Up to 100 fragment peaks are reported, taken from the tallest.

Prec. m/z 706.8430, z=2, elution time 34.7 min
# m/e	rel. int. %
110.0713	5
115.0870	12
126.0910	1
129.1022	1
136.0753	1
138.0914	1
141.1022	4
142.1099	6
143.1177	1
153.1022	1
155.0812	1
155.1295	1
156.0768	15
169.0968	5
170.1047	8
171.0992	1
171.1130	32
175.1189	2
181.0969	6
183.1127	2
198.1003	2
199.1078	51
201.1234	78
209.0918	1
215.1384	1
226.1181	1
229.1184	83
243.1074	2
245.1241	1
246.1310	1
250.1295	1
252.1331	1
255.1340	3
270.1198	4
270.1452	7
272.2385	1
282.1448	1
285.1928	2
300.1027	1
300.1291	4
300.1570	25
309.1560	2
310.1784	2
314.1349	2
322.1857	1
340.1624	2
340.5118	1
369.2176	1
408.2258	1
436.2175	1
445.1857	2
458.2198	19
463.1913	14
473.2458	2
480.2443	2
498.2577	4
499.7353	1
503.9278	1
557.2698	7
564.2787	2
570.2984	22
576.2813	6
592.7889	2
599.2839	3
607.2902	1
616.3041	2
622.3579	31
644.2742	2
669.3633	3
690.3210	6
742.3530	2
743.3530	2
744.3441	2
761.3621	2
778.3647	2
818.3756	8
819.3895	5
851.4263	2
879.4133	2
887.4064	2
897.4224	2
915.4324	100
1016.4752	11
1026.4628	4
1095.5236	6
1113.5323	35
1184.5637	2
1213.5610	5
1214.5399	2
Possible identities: {"DLAPTPGANLYGSH": "99%"}
Chemical formula: C62H93N17O21; Bonds covered: 12 of 13; Protein: Lysosomal alpha-glucosidase (GAA, P10253); Measured neutral mass: 1411.671 Da; Order not fixed by the main ion series: D1-L2
Matched peaks: 110.0713: imm(H) | 136.0753: imm(Y) | 141.1022: int AP-CO | 155.0812: int PG | 156.0768: y1 | 169.0968: int AP | 171.1130: int PT-CO | 181.0969: int PT-H2O | 199.1078: int PT | 201.1234: a2 | 226.1181: int PGA | 229.1184: b2 | 243.1074: y2 | 252.1331: int APT-H2O | 270.1452: int APT | 282.1448: b3-H2O | 300.1291: y3 | 300.1570: b3 | 340.1624: int PGAN | 445.1857: y4-H2O | 458.2198: y9^2+ | 463.1913: y4 | 480.2443: b5-H2O | 498.2577: b5 | 499.7353: y10-H2O^2+ | 557.2698: y11^2+ | 576.2813: y5 | 592.7889: y12^2+ | 690.3210: y6 | 743.3530: y7-H2O | 744.3441: y7-NH3 | 761.3621: y7 | 818.3756: y8 | 819.3895: b9-H2O | 897.4224: y9-H2O | 915.4324: y9 | 1016.4752: y10 | 1095.5236: y11-H2O | 1113.5323: y11 | 1184.5637: y12

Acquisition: Sample origin: Homo sapiens. Peptides were fragmented with HCD.